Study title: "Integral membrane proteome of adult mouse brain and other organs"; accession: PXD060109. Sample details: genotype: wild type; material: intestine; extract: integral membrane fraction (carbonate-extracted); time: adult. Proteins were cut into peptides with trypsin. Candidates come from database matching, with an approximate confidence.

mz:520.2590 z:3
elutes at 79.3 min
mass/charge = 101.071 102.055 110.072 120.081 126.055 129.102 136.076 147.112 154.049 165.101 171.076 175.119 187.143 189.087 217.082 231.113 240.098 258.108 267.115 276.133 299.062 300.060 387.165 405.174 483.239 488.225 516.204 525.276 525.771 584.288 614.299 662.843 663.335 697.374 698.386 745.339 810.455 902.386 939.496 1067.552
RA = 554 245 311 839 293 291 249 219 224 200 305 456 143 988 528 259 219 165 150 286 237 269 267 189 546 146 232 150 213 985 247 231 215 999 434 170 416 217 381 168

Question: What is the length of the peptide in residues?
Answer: Peptide length = 13 residues.

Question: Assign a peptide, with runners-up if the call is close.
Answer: SEQFQEILTGHNR
Confidence: 99%

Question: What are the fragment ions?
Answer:
ion	m/z
y6	697.374
a2	189.087
y5	584.288
imm(F)	120.081
imm(Q)	101.071
y4	483.239
b2	217.082
y1	175.119
y7	810.455
y8	939.496
imm(H)	110.072
int. QF	276.133
int. EQF-H2O	387.165
imm(E)	102.055
y11-H2O 2+	662.843
int. EQ-H2O	240.098
y11-NH3 2+	663.335
y9-NH3 2+	525.771
int. EQF	405.174
y9	1067.552
int. EQ	258.108
y9-H2O 2+	525.276

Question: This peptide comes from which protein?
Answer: Guanylyl cyclase C (Gucy2c, Q3UWA6), residues 229 to 241.